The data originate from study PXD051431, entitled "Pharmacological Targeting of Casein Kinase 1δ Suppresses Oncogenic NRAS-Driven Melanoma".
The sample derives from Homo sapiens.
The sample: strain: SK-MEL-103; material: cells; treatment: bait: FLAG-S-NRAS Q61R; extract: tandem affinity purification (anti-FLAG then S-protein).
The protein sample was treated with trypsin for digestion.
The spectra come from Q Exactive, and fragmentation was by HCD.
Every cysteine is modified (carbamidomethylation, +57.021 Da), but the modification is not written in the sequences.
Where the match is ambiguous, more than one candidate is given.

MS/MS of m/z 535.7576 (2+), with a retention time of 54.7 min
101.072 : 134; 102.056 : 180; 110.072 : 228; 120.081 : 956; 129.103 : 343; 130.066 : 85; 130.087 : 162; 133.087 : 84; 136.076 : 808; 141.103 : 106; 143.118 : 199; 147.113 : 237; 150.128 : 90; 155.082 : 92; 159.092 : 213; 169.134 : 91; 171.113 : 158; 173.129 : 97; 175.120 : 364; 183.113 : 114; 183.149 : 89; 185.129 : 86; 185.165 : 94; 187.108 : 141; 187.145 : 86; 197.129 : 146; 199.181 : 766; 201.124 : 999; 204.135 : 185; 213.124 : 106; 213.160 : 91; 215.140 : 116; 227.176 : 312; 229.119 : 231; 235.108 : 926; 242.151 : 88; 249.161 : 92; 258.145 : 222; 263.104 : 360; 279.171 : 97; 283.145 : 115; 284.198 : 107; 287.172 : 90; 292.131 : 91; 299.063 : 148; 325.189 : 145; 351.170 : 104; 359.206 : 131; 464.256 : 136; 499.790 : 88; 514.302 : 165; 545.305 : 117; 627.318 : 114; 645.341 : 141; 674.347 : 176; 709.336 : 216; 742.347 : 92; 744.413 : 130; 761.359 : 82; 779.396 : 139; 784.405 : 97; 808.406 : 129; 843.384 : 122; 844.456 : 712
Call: DFVNMM[Oxidation]LGK (confidence 90%); DFVNM[Oxidation]MLGK (confidence 5%)
Modifications: oxidation on M6
Calculated monoisotopic mass: 1069.4936 Da
Precursor error: +6.5 ppm
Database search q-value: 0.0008
Protein: Allograft inflammatory factor 1-like (AIF1L, Q9BQI0)
Position in protein: 107-115
Peak annotations under the best match: {"120.081": "imm(F)", "129.103": "y1-H2O", "130.087": "y1-NH3", "147.113": "y1", "187.108": "y2-NH3", "204.135": "y2", "235.108": "a2", "263.104": "b2", "464.256": "y4", "645.341": "y6-CH4SO", "709.336": "y6", "744.413": "y7-CH4SO", "808.406": "y7"}